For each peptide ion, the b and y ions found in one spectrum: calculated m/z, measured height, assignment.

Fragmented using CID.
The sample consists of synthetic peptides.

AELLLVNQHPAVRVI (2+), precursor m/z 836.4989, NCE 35
314.171=0.08 b3
387.271=0.12 y3
396.248=0.01 y7²⁺
427.255=0.08 b4
460.277=0.01 y8²⁺
486.340=0.06 y4
517.299=0.02 y9²⁺
540.339=0.07 b5
557.377=0.04 y5
558.314=0.02 b10²⁺
566.833=0.04 y10²⁺
623.375=0.11 y11²⁺
639.408=0.08 b6
643.367=0.01 b12²⁺
654.430=1.00 y6
679.917=0.06 y12²⁺
721.417=0.52 b13²⁺
736.459=0.13 y13²⁺
753.451=0.03 b7
770.952=0.47 b14²⁺
791.489=0.35 y7
881.509=0.07 b8
919.547=0.13 y8
1018.568=0.44 b9
1033.590=0.49 y9
1115.621=0.05 b10
1132.659=0.27 y10
1186.658=0.05 b11
1245.743=0.12 y11
1285.726=0.17 b12
1358.827=0.02 y12
1441.827=0.01 b13
1471.911=0.01 y13
1540.896=0.01 b14

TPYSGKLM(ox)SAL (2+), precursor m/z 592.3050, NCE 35
199.108=0.11 b2
203.139=0.02 y2
290.171=0.04 y3
362.171=0.23 b3
368.207=0.01 y7²⁺
374.205=0.01 b7²⁺
411.723=0.01 y8²⁺
437.206=0.08 y4
447.723=0.03 b8²⁺
449.203=0.21 b4
491.239=0.14 b9²⁺
493.255=0.48 y9²⁺
506.225=0.05 b5
526.758=1.00 b10²⁺
541.781=0.77 y10²⁺
550.291=0.06 y5
634.320=0.07 b6
678.385=0.05 y6
735.407=0.45 y7
747.404=0.08 b7
822.439=0.61 y8
894.439=0.14 b8
981.471=0.05 b9
985.502=0.46 y9
1052.508=0.05 b10
1082.555=0.01 y10

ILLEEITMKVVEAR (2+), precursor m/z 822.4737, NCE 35
246.156=0.17 y2
340.259=0.06 b3
375.199=0.10 y3
467.263=0.08 y8²⁺
469.302=0.08 b4
474.267=0.21 y4
523.805=0.11 y9²⁺
536.310=0.01 b9²⁺
573.336=0.42 y5
588.326=0.12 y10²⁺
598.345=0.21 b5
652.848=0.24 y11²⁺
701.430=0.44 y6
709.390=0.96 y12²⁺
711.429=0.23 b6
735.418=0.06 b13²⁺
765.932=0.42 y13²⁺
832.471=0.44 y7
933.519=1.00 y8
943.517=0.16 b8
1046.603=0.54 y9
1071.612=0.04 b9
1170.680=0.16 b10
1175.645=0.50 y10
1269.749=0.12 b11
1304.688=0.24 y11
1398.791=0.33 b12
1417.772=0.20 y12
1469.828=0.05 b13

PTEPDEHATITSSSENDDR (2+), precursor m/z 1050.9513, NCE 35
328.150=0.02 b3
405.173=0.02 y3
425.203=0.01 b4
519.216=0.08 y4
540.230=0.13 b5
546.254=0.01 b10²⁺
562.247=0.01 y10²⁺
612.771=0.01 y11²⁺
648.258=0.03 y5
648.289=0.03 y12²⁺
669.273=0.06 b6
716.819=0.06 y13²⁺
727.326=0.01 b14²⁺
735.290=0.13 y6
781.340=0.10 y14²⁺
806.332=0.18 b7
822.322=0.15 y7
838.853=0.02 y15²⁺
848.868=0.01 b16²⁺
877.369=0.27 b8
887.380=1.00 y16²⁺
909.354=0.30 y8
951.901=0.09 y17²⁺
978.416=0.13 b9
1002.425=0.12 y18²⁺
1010.402=0.87 y9
1091.500=0.28 b10
1123.486=0.27 y10
1192.548=0.10 b11
1224.534=0.62 y11
1279.580=0.08 b12
1295.571=0.45 y12
1366.612=0.05 b13
1432.630=0.31 y13
1453.644=0.02 b14
1561.672=0.29 y14
1582.687=0.06 b15
1676.699=0.02 y15
1696.730=0.02 b16
1773.752=0.12 y16
1811.757=0.15 b17
1902.795=0.01 y17
1926.784=0.13 b18

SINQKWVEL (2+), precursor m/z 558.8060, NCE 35
201.123=0.11 b2
261.145=0.23 y2
286.164=0.01 b5²⁺
315.166=0.03 b3
360.213=0.07 y3
379.203=0.02 b6²⁺
428.737=0.08 b7²⁺
443.225=0.11 b4
458.748=0.63 y7²⁺
493.259=0.85 b8²⁺
515.290=0.02 y8²⁺
546.292=0.08 y4
571.320=0.06 b5
674.387=0.12 y5
757.399=0.15 b6
802.446=0.08 y6
856.468=1.00 b7
916.489=0.48 y7
985.510=0.31 b8

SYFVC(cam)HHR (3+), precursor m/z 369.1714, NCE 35
156.593=0.01 y2²⁺
175.119=0.07 y1
225.122=0.01 y3²⁺
251.103=0.10 b2
305.137=0.02 y4²⁺
312.178=0.01 y2
354.672=0.05 y5²⁺
398.171=0.01 b3
428.206=1.00 y6²⁺
449.237=0.01 y3
466.198=0.01 b7²⁺
497.239=0.02 b4
509.737=0.04 y7²⁺
609.267=0.01 y4
708.336=0.01 y5
794.329=0.01 b6

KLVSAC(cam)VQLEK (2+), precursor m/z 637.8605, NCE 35
242.186=0.07 b2
250.166=0.01 b5²⁺
276.155=0.05 y2
341.255=0.14 b3
379.715=0.01 b7²⁺
388.702=0.01 y6²⁺
389.239=0.09 y3
424.221=0.01 y7²⁺
428.287=0.06 b4
443.744=0.01 b8²⁺
467.737=0.01 y8²⁺
499.324=0.13 b5
500.286=0.07 b9²⁺
517.271=0.10 y9²⁺
517.298=0.10 y4
564.808=0.03 b10²⁺
573.813=0.02 y10²⁺
616.366=0.10 y5
659.354=0.05 b6
758.423=0.11 b7
776.397=0.25 y6
847.434=0.24 y7
886.482=0.14 b8
934.466=0.92 y8
999.566=0.14 b9
1033.535=1.00 y9
1128.608=0.24 b10
1146.619=0.56 y10

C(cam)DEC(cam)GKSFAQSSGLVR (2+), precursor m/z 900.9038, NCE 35
274.187=0.02 y2
276.065=0.03 b2
387.271=0.03 y3
405.107=0.09 b3
409.230=0.01 y8²⁺
444.293=0.06 y4
526.280=0.01 y10²⁺
528.200=0.02 b9²⁺
531.325=0.11 y5
565.138=0.08 b4
590.328=0.05 y11²⁺
592.229=0.01 b10²⁺
618.357=0.28 y6
622.160=0.07 b5
635.745=0.02 b11²⁺
679.261=0.01 b12²⁺
698.854=0.25 y13²⁺
746.416=0.25 y7
750.255=0.12 b6
763.375=0.38 y14²⁺
764.314=0.17 b14²⁺
817.453=0.36 y8
837.287=0.16 b7
964.521=0.37 y9
984.355=0.08 b8
1051.553=1.00 y10
1055.392=0.07 b9
1179.648=0.12 y11
1183.451=0.08 b10
1236.670=0.26 y12
1270.483=0.02 b11
1357.515=0.02 b12
1396.700=0.07 y13
1414.536=0.01 b13
1525.743=0.02 y14
1527.620=0.03 b14
1626.689=0.05 b15

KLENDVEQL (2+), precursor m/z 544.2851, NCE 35
242.186=0.20 b2
243.140=0.16 b4²⁺
260.160=0.20 y2
300.653=0.01 b5²⁺
350.187=0.06 b6²⁺
371.229=0.20 b3
389.203=0.15 y3
414.709=0.32 b7²⁺
478.738=1.00 b8²⁺
485.272=0.05 b4
488.271=0.05 y4
600.299=0.13 b5
603.298=0.03 y5
699.367=0.73 b6
717.341=0.07 y6
828.410=0.78 b7
846.384=0.04 y7
956.468=0.55 b8
959.468=0.01 y8

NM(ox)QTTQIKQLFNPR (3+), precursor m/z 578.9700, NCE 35
175.119=0.02 y1
262.086=0.15 b2
267.145=0.02 y4²⁺
272.172=0.04 y2
323.687=0.01 y5²⁺
386.215=0.07 y3
387.716=0.04 y6²⁺
390.144=0.04 b3
451.764=0.20 y7²⁺
481.242=0.03 b8²⁺
491.192=0.04 b4
508.306=0.10 y8²⁺
533.283=0.38 y4
545.271=0.12 b9²⁺
592.240=0.02 b5
601.814=0.06 b10²⁺
622.859=0.20 y10²⁺
646.367=0.15 y5
673.383=0.43 y11²⁺
675.348=0.02 b11²⁺
720.298=0.09 b6
732.369=0.03 b12²⁺
737.412=1.00 y12²⁺
774.426=0.18 y6
780.896=0.30 b13²⁺
810.930=0.05 y13²⁺
833.382=0.07 b7
902.521=0.01 y7
961.477=0.02 b8
1015.605=0.01 y8
1089.536=0.01 b9
1202.620=0.01 b10
1349.688=0.01 b11

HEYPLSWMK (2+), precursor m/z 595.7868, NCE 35
264.116=0.01 b4²⁺
267.109=0.40 b2
276.136=0.01 y4²⁺
278.153=0.06 y2
332.678=0.01 y5²⁺
364.174=0.01 b6²⁺
381.204=0.02 y6²⁺
430.172=0.15 b3
457.214=0.01 b7²⁺
464.233=0.07 y3
527.257=0.02 y8²⁺
551.265=0.20 y4
640.309=0.05 b5
664.349=0.02 y5
727.341=0.07 b6
761.401=0.50 y6
913.420=0.17 b7
924.465=1.00 y7
1044.461=0.15 b8
1053.507=0.36 y8